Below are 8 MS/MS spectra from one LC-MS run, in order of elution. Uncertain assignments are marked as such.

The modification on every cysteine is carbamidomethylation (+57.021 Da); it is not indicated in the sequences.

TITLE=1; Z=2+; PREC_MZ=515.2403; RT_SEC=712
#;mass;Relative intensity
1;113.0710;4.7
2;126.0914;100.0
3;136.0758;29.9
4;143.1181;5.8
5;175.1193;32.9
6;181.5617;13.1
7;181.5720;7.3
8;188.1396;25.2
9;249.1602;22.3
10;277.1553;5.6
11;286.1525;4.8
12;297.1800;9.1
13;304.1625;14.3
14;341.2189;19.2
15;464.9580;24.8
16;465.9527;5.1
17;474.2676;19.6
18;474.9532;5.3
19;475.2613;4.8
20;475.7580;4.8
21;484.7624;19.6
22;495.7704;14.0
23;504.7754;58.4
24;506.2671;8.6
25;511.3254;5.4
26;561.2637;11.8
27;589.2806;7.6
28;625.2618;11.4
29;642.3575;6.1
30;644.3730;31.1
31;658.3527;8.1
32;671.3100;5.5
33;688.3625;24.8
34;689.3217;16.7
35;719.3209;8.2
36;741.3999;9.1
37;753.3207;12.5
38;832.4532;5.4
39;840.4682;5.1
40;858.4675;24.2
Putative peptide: YLQSESM[+15.9949]R
How sure: 60%
Observed mass: 1028.466 Da
Annotation:
Y immonium 136.0758
y1 175.1193
a2 249.1602
b2 277.1553
y5-CH4SO 561.2637
y5 625.2618
y6-CH4SO 689.3217
y6 753.3207

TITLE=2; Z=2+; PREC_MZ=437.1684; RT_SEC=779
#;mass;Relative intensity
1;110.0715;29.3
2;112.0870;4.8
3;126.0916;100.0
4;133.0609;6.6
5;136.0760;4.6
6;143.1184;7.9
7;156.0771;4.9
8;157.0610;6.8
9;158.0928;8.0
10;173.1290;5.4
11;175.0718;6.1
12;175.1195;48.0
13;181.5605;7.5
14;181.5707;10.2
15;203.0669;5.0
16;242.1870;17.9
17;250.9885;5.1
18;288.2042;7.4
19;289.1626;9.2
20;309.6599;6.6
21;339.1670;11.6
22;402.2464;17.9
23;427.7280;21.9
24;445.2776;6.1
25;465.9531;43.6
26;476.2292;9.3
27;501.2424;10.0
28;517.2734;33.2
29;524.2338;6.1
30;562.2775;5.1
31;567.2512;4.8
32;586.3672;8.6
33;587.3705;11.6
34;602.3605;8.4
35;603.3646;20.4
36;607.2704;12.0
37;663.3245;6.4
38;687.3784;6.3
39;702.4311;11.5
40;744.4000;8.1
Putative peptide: SDM[+15.9949]SMMR
How sure: 50%
Observed mass: 872.322 Da
Annotation:
R-NH3 immonium 112.0870
y1-NH3 158.0928
a2 175.0718
y1 175.1195
b2 203.0669
y4 524.2338
y5-CH4SO 607.2704

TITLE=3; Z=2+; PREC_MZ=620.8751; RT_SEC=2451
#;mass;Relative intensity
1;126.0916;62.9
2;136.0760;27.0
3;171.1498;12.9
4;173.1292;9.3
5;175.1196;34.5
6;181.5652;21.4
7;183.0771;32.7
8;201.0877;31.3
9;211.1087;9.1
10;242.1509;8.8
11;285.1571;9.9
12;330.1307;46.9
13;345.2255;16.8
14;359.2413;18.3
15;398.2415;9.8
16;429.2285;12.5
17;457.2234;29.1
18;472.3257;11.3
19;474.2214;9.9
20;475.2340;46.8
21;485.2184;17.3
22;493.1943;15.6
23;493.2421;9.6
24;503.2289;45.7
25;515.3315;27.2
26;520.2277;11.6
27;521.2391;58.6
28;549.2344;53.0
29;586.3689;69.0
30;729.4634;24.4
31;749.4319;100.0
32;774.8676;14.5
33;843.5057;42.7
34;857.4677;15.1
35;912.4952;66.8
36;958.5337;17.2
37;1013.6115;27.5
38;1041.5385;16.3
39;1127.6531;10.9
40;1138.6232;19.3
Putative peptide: LGNLQEKIK[+42.0106]R
How sure: 75%
Observed mass: 1239.736 Da
Annotation:
K(ac)-NH3 immonium 126.0916
y1 175.1196
b3 285.1571
y2 345.2255
b4 398.2415
y6 843.5057
y9 1127.6531

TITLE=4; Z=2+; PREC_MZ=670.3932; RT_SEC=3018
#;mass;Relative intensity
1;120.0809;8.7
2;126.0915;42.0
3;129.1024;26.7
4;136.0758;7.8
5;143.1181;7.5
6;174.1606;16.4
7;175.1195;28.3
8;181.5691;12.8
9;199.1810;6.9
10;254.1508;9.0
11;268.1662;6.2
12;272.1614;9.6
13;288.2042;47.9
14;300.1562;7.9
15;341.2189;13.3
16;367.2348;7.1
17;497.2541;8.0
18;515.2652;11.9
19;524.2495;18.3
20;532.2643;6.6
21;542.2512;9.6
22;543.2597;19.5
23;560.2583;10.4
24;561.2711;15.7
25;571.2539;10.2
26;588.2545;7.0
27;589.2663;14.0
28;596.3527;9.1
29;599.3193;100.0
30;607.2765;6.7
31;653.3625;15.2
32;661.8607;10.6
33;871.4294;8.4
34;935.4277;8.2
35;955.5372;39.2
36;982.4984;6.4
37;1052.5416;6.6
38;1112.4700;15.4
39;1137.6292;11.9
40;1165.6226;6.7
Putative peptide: K[+42.0106]TIPVYPPVQR
How sure: 80%
Observed mass: 1338.772 Da
Annotation:
K(ac)-NH3 immonium 126.0915
Y immonium 136.0758
a1 143.1181
y1 175.1195
b2-H2O 254.1508
b2 272.1614
b3-H2O 367.2348
y5 596.3527
y8 955.5372

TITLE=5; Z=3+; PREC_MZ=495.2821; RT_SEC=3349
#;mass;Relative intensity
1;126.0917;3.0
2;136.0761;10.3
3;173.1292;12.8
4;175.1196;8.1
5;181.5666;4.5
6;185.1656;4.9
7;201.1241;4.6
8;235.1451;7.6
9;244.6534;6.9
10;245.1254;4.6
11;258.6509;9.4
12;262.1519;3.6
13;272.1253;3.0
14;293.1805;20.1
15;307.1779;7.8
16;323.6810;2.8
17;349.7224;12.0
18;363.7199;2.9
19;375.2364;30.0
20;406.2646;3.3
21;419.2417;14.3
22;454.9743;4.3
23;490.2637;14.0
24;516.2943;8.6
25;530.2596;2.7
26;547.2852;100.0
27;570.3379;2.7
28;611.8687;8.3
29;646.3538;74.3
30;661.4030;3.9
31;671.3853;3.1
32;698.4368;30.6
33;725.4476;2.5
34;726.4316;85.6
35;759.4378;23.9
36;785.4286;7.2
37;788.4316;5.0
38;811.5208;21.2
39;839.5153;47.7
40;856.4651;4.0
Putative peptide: SILSNLANTK[+42.0106]QPR
How sure: 70%
Observed mass: 1482.824 Da
Annotation:
K(ac)-NH3 immonium 126.0917
a2 173.1292
y1 175.1196
b2 201.1241
y4 570.3379
b12-H2O++ 646.3538
y5 671.3853
y6 785.4286
y7 856.4651

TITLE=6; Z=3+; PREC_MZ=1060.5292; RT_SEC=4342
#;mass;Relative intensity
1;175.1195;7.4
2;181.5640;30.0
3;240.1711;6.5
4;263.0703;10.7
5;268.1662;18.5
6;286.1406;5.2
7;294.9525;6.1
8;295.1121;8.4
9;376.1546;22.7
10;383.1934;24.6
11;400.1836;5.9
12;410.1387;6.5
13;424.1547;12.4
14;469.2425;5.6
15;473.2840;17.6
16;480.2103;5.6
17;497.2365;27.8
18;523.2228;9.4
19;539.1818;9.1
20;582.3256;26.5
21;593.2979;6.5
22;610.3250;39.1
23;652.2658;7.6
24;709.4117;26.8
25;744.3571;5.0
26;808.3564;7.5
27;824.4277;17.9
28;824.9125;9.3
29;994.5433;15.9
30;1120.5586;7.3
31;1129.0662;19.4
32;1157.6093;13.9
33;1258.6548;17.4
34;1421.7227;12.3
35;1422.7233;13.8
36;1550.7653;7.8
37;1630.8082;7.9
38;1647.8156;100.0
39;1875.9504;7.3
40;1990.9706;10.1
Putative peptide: none found
Observed mass: 3178.566 Da

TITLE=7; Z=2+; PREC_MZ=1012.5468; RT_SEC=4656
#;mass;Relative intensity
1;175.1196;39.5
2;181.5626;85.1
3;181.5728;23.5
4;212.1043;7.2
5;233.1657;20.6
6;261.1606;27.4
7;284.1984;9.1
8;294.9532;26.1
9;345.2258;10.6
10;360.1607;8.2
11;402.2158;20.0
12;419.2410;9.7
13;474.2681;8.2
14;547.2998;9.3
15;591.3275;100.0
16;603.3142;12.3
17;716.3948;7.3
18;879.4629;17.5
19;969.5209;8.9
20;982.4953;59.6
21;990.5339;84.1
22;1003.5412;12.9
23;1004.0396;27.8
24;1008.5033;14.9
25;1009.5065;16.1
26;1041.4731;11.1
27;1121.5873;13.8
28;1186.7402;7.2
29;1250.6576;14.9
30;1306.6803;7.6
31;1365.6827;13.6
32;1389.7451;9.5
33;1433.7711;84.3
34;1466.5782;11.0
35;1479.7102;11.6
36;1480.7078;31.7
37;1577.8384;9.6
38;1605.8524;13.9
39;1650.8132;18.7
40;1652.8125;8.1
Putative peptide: unidentified
Observed mass: 2023.079 Da

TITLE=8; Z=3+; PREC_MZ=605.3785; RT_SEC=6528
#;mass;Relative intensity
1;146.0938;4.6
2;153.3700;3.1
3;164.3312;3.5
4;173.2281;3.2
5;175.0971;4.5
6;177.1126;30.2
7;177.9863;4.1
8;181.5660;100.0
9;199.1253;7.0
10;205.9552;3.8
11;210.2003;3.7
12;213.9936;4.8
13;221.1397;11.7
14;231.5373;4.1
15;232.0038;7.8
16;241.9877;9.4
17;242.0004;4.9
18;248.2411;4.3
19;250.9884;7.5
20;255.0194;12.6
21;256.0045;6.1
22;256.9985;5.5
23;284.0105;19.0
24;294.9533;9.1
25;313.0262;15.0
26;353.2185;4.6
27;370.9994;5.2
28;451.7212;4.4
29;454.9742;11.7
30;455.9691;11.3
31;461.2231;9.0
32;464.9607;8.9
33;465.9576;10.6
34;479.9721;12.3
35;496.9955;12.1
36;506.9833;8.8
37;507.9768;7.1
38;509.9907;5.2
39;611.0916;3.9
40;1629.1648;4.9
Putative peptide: unidentified
Observed mass: 1813.114 Da

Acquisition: Organism: Saccharomyces cerevisiae. The study measures how much alanine is wrongly incorporated into yeast proteins when cells express one of 57 alanine tRNAs with altered anticodons. Each strain carries a single-copy plasmid with one tRNA variant under doxycycline induction, and the proteome is analysed by LC-MS/MS to detect substitutions of the codon-specified amino acid by alanine. Recorded for this sample: material: cells; medium: medium lacking leucine and uracil. Peptides were generated by digestion with trypsin. The mass spectrometer used was Orbitrap Eclipse, with HCD as the fragmentation method.